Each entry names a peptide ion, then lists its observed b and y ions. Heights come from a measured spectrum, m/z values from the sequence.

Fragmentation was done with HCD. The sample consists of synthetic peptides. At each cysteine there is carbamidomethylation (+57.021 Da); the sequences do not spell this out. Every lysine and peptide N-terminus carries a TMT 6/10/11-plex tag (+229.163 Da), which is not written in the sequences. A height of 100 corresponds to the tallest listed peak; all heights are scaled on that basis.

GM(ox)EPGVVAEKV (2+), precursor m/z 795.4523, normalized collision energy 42
287.192 69 b1
434.227 17 b2
475.344 100 y2
514.321 3 y8^2+
563.270 19 b3
604.387 53 y3
675.424 92 y4
717.344 6 b5
774.492 48 y5
816.412 9 b6
873.561 14 y6
915.481 5 b7
930.582 16 y7
986.518 3 b8
1027.635 73 y8
1156.677 9 y9

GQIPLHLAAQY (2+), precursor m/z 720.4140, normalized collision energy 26
310.140 6 y2
381.177 2 y3
415.250 3 b2
438.269 76 b6^2+
452.214 3 y4
494.811 67 b7^2+
528.334 19 b3
530.329 100 b8^2+
565.298 3 y5
565.848 90 b9^2+
625.387 1 b4
629.877 84 b10^2+
702.357 6 y6
738.471 23 b5
875.530 14 b6
912.494 5 y8
988.614 6 b7
1059.651 4 b8
1130.688 5 b9

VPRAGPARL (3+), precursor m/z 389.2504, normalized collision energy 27
132.102 13 y1
228.650 29 y4^2+
257.161 13 y5^2+
288.203 2 y2
291.700 65 b3^2+
327.218 8 b4^2+
329.239 100 b1
355.729 43 b5^2+
359.240 13 y3
404.256 5 b6^2+
419.256 34 y8^2+
439.774 46 b7^2+
456.293 48 y4
513.314 42 y5
584.352 42 y6

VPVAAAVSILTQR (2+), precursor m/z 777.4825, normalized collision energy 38
175.119 12 y1
303.178 2 y2
329.239 100 b1
404.225 3 y3
426.291 3 b2
517.309 3 y4
525.360 4 b3
596.397 4 b4
613.367 1 y12^2+
630.393 2 y5
667.434 4 b5
717.425 5 y6
738.471 6 b6
816.494 4 y7
837.540 3 b7
887.531 5 y8
924.572 3 b8
958.568 6 y9
1029.605 9 y10
1128.674 3 y11
1225.726 67 y12

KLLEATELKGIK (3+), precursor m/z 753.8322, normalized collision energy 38
350.760 8 b2^2+
376.276 100 y1
407.302 8 b3^2+
452.323 22 y4^2+
471.823 22 b4^2+
489.360 24 y2
507.342 16 b5^2+
508.865 68 y5^2+
546.381 97 y3
557.865 14 b6^2+
573.387 22 y6^2+
587.428 59 b1
622.387 35 b7^2+
623.910 19 y7^2+
659.429 41 y8^2+
678.929 5 b8^2+
700.512 27 b2
723.950 14 y9^2+
780.492 27 y10^2+
813.596 19 b3
837.034 30 y11^2+
857.558 51 b9^2+
886.068 32 b10^2+
903.639 22 y4
942.639 65 b4
1013.676 16 b5
1145.766 5 y6
1243.766 24 b7
1246.813 5 y7
1317.851 5 y8
1356.850 8 b8
1446.893 5 y9
1559.977 8 y10

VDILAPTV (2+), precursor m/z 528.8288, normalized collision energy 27
118.086 2 y1
219.134 4 y2
316.187 54 y3
387.224 5 y4
444.266 12 b2
557.350 7 b3
670.434 27 b4
741.471 100 b5
939.571 2 b7